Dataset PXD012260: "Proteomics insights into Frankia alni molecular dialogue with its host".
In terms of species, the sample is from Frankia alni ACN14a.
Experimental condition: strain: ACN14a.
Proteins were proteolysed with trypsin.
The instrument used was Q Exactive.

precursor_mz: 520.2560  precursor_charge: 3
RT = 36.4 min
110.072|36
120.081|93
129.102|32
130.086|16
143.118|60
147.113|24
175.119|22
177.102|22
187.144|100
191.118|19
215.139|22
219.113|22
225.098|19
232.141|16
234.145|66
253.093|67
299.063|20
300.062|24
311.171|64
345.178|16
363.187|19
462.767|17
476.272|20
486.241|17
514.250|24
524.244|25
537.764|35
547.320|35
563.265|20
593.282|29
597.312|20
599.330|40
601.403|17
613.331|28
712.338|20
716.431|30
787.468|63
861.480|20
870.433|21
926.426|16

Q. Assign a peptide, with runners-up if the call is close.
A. QGGIEGFEQHLESK, 99%

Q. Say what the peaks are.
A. 120.081 F immonium | 234.145 y2 | 110.072 H immonium | 537.764 y9^2 | 129.102 y1-H2O | 593.282 y10-H2O^2 | 613.331 y5 | 524.244 b6-H2O | 514.250 prec-H2O^3 | 147.113 y1 | 870.433 y7 | 476.272 y4 | 363.187 y3 | 225.098 b3-H2O | 130.086 y1-NH3 | 345.178 y3-H2O

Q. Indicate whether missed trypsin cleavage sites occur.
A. The peptide contains none.

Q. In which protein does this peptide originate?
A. Aldehyde dehydrogenase (FRAAL0315, Q0RTV7), residues 475 to 488.

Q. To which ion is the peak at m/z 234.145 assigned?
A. m/z 234.145 is labelled y2, which refers to the last 2 residues (SK), charge 1+.

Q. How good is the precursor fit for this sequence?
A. Referenced to the computed m/z of 520.2547, the error is +2.5 ppm.